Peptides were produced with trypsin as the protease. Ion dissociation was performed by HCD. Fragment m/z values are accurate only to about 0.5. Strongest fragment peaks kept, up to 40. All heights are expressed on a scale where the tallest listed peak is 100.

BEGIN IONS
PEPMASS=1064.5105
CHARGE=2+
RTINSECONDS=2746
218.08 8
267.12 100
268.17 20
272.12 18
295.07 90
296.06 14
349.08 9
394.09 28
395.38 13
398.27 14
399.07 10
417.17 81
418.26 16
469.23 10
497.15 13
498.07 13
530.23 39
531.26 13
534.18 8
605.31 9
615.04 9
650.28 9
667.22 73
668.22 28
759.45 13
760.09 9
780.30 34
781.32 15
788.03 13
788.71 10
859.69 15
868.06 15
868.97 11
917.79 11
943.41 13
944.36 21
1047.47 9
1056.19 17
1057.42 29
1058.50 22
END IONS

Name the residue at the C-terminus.
Arginine, symbol R.

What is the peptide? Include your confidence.
MYVC[+57.0215]GPTVYNYIHIGNAR - confident, 99%

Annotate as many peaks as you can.
y4 = 417.17, y5 = 530.23, y6 = 667.22, y7 = 780.30, y8 = 943.41, y9 = 1057.42, y13^2 = 759.45, y14^2 = 788.03, y15^2 = 868.06, b2 = 295.07, b3 = 394.09, y6-NH3 = 650.28, a2 = 267.12, y4 13C = 418.26, y5 13C = 531.26, y6 13C = 668.22, y7 13C = 781.32, y9 13C = 1058.50

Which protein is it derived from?
Cysteine--tRNA ligase (cysS, Q06752), residues 26 to 43.